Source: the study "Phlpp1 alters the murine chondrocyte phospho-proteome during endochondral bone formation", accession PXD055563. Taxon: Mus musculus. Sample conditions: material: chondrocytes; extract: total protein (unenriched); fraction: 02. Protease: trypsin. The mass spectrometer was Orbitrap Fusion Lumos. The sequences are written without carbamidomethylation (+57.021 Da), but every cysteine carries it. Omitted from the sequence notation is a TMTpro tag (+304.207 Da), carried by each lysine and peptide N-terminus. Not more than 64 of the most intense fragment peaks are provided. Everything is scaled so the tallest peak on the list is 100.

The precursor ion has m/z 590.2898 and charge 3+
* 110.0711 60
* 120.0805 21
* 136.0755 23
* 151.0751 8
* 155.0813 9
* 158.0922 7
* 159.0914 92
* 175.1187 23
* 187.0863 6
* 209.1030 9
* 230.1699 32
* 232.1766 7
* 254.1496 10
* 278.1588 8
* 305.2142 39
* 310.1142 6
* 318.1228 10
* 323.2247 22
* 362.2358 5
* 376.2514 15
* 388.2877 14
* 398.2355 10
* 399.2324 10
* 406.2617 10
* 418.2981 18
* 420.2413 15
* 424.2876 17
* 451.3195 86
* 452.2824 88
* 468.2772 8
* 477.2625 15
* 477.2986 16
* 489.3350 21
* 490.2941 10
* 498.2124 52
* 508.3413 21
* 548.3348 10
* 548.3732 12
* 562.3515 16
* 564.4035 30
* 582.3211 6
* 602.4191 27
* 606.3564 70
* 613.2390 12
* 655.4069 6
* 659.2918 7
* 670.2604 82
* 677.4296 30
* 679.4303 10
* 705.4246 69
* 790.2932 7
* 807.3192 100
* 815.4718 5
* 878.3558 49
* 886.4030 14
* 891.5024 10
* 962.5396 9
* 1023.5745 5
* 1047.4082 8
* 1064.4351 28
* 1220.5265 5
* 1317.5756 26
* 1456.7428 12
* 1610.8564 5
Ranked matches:
1) FPGVWAHGDYCR [0.99]
Mods: only the fixed ones | Calculated monoisotopic mass: 1767.8476 Da | Error: -0.0 ppm | Explained intensity: 65% | Species: Mus musculus | Neutral mass: 1767.848 Da | Order not fixed by the main ion series: Y10-C11
Annotated peaks: 110.0711 [immonium H] | 120.0805 [immonium F] | 136.0755 [immonium Y] | 155.0813 [int PG] | 158.0922 [y1-17] | 159.0914 [immonium W] | 175.1187 [y1] | 209.1030 [int AH] | 254.1496 [int PGV] | 305.2142 [tag ion] | 310.1142 [int HGD] | 318.1228 [y2-17] | 424.2876 [a1] | 452.2824 [b1] | 498.2124 [y3] | 606.3564 [b3] | 613.2390 [y4] | 659.2918 [y11^2] | 670.2604 [y5] | 677.4296 [a4] | 705.4246 [b4] | 790.2932 [y6-17] | 807.3192 [y6] | 878.3558 [y7] | 891.5024 [b5] | 962.5396 [b6] | 1047.4082 [y8-17] | 1064.4351 [y8] | 1220.5265 [y10] | 1317.5756 [y11]